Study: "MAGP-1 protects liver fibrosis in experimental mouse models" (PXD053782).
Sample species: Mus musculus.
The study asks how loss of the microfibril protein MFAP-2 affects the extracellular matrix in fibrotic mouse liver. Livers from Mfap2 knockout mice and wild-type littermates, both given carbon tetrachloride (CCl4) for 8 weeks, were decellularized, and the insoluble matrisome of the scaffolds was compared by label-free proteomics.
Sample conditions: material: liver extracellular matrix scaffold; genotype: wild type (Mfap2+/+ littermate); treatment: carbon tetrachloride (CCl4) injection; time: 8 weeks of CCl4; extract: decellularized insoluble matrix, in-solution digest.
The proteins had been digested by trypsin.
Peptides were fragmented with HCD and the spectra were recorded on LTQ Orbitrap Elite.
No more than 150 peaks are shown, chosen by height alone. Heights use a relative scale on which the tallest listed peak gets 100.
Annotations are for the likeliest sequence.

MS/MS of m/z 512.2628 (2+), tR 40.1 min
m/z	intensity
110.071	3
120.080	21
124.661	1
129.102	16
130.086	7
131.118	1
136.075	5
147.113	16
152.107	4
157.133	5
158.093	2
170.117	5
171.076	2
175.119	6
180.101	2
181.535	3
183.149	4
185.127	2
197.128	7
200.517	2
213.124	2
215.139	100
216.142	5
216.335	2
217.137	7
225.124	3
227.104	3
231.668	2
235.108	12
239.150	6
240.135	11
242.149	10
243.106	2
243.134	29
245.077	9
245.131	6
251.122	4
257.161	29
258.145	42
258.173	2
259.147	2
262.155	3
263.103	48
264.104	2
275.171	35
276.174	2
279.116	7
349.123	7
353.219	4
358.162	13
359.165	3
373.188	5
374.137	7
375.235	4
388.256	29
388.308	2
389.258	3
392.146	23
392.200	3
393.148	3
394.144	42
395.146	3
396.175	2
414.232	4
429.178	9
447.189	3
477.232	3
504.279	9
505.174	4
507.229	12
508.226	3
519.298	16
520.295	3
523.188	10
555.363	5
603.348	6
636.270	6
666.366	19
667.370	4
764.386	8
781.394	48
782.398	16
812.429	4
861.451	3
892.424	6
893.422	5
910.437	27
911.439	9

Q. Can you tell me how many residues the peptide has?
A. It contains 8 residues.

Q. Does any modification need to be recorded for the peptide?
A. Modifications to report: none.

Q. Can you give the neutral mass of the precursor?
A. 1022.511 Da, which is the difference m/z − 1.00728 multiplied by 2.

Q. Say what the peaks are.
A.
- 120.080: immonium F
- 129.102: y1-18
- 130.086: y1-17
- 147.113: y1
- 215.139: a2
- 216.142: a2 isotope
- 217.137: MI-28 internal
- 225.124: b2-18
- 235.108: DF-28 internal
- 242.149: IQ internal
- 243.134: b2
- 245.077: ED internal
- 245.131: MI internal
- 251.122: FM-28 internal
- 257.161: y2-18
- 258.145: y2-17
- 259.147: y2-17 isotope
- 263.103: DF internal
- 264.104: DF internal isotope
- 275.171: y2
- 276.174: y2 isotope
- 279.116: FM internal
- 358.162: b3
- 359.165: b3 isotope
- 373.188: MIQ internal
- 374.137: EDF-18 internal
- 388.256: y3
- 389.258: y3 isotope
- 392.146: EDF internal
- 392.200: FMI internal
- 393.148: EDF internal isotope
- 394.144: DFM internal
- 395.146: DFM internal isotope
- 507.229: DFMI internal
- 519.298: y4
- 523.188: EDFM internal
- 636.270: b5
- 666.366: y5
- 667.370: y5 isotope
- 781.394: y6
- 782.398: y6 isotope
- 892.424: y7-18
- 893.422: y7-18 isotope
- 910.437: y7
- 911.439: y7 isotope

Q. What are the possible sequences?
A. LEDFMIQK
Assignment confidence: 99%

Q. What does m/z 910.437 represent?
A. The peak at m/z 910.437 is assigned to y7, which represents the last 7 residues (EDFMIQK), charge 1+.